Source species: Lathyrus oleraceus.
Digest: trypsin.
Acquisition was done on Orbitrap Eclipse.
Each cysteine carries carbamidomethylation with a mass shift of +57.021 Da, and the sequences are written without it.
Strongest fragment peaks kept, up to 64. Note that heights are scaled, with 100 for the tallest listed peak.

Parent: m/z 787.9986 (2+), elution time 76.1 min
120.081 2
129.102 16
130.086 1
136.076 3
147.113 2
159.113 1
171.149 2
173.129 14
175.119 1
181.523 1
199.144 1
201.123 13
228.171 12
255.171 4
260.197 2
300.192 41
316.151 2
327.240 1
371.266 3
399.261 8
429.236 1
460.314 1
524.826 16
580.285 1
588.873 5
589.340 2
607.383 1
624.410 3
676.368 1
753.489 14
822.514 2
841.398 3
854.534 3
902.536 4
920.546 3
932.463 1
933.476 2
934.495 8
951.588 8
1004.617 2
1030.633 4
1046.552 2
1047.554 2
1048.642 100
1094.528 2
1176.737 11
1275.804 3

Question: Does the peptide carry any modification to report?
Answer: The answer is no.

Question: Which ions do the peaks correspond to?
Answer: {"129.10": "y1-18", "130.09": "y1-17", "147.11": "y1", "171.15": "int VV-28", "173.13": "a2", "199.14": "int VV", "201.12": "b2", "228.17": "int VK", "260.20": "y2", "300.19": "b3", "327.24": "int VVK", "371.27": "a4", "399.26": "b4", "460.31": "y4", "524.83": "y10^2+", "588.87": "y11^2+", "589.34": "int PPTPPV", "607.38": "b6-17", "624.41": "b6", "753.49": "y7", "822.51": "b8", "854.53": "y8", "902.54": "b9-17", "951.59": "y9", "1030.63": "y10-18", "1048.64": "y10", "1176.74": "y11", "1275.80": "y12"}

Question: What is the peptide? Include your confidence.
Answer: SIVVKPPTPPVSLLK, probability 99%